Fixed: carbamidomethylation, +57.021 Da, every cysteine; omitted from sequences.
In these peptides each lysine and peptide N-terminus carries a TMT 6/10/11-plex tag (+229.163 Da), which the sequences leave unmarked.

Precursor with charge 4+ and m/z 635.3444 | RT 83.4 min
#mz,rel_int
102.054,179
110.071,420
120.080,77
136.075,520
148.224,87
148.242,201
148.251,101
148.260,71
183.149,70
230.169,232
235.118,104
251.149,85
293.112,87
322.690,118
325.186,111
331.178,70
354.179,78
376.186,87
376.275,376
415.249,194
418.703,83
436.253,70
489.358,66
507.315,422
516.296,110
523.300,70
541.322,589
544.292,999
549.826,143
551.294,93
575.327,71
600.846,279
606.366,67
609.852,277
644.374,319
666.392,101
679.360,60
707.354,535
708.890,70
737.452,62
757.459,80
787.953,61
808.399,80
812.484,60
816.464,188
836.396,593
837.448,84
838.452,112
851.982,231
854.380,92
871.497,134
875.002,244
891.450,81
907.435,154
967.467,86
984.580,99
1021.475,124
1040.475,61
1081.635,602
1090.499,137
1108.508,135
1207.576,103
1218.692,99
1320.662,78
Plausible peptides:
* GQEYEAGGSVIHPLNLHMK 99%
Modified residues: only the fixed ones; Matched intensity: 78%; Organism: Felis catus
Assignments: 376.28 is y1, 507.32 is y2, 644.37 is y3, 322.69 is y3 2+, 757.46 is y4, 871.50 is y5, 436.25 is y5 2+, 984.58 is y6, 1081.64 is y7, 541.32 is y7 2+, 1218.69 is y8, 609.85 is y8 2+, 666.39 is y9 2+, 787.95 is y12 2+, 816.46 is y13 2+, 851.98 is y14 2+, 415.25 is b2, 544.29 is b3, 707.35 is b4, 836.40 is b5, 907.44 is b6, 1021.48 is b8, 1108.51 is b9, 1207.58 is b10, 1320.66 is b11, 891.45 is b15 2+, 1090.50 is b9-H2O, 516.30 is a3, 679.36 is a4, 808.40 is a5, 235.12 is internal HP, 251.15 is internal IH, 293.11 is internal EY, 325.19 is internal PLN, 575.33 is internal PLNLH, 102.05 is imm(E), 110.07 is imm(H), 136.08 is imm(Y), 230.17 is intact tag

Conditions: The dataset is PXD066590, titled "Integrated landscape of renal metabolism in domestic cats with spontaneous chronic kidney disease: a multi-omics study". Material from Felis catus was analysed. Experimental condition: material: kidney cortex. The digesting enzyme was trypsin. Data acquired on Orbitrap Fusion Lumos.